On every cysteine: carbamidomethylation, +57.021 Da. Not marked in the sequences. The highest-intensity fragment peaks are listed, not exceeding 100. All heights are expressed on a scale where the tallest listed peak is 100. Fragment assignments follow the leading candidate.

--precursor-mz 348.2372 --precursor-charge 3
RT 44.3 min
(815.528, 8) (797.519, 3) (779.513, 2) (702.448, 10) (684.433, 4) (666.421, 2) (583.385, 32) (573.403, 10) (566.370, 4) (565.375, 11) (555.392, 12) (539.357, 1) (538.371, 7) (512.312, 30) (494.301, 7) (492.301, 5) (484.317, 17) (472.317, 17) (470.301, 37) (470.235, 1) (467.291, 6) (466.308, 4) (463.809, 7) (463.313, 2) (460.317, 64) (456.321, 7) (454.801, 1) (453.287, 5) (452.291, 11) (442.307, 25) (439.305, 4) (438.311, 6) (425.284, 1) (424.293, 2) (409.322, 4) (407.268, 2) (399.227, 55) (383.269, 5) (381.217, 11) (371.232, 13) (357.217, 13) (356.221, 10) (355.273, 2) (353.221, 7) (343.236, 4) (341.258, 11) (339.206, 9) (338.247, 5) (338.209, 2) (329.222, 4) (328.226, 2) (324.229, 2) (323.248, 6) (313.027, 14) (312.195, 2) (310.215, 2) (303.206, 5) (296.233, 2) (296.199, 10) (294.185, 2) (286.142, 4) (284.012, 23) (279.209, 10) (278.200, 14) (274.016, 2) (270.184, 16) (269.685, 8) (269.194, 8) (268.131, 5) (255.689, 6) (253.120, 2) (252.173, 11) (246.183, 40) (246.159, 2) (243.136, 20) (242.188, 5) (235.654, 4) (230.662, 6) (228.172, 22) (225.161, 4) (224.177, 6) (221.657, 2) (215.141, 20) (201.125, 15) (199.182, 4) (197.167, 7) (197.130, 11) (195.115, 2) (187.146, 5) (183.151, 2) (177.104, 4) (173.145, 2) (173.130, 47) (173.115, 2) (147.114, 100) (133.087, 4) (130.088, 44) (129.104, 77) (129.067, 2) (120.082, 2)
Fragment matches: y1 147.114 | y1-18 129.104 | y4 460.317 | int. TV-28 173.130 | y1-17 130.088 | y2 246.183 | b4 470.301 | b5 583.385 | y4-18 442.307 | b2 228.172 | int. LE 243.136 | int. LT 215.141 | int. KLEI 484.317 | y8(2+) 472.317 | int. TV 201.125 | y5-18(2+) 278.200 | int. KLE 371.232 | y5-18 555.392 | int. LT-18 197.130 | b4-18 452.291 | b3 341.258 | b5-18 565.375 | y6 702.448 | int. LEI 356.221 | y5 573.403 | y7 815.528 | int. KLE-18 353.221 | b3-18 323.248 | y4(2+) 230.662 | int. LT-28 187.146 | int. KL 242.188 | y3-18 329.222 | b4(2+) 235.654 | y6-18 684.433 | b7 797.519 | int. ILT 328.226 | int. ILT-18 310.215 | y4-18(2+) 221.657 | y8-18(2+) 463.313 | b3-17 324.229 | int. LEI-18 338.209 | b7-18 779.513
Putative IDs: {"VKLEILTVK": "high, 99%"}
PTMs: none; Molecular formula: C49H91N11O13; Calculated monoisotopic mass: 1041.6798 Da; From protein: Beta-1,3-galactosyl-O-glycosyl-glycoprotein beta-1,6-N-acetylglucosaminyltransferase (GCNT1, Q02742); Residues: 73-81; Measured neutral mass: 1041.690 Da; Residues the ladder does not order: L6-T7

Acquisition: Sample organism: Homo sapiens. Protein cleavage by trypsin. Method used for fragmentation: HCD.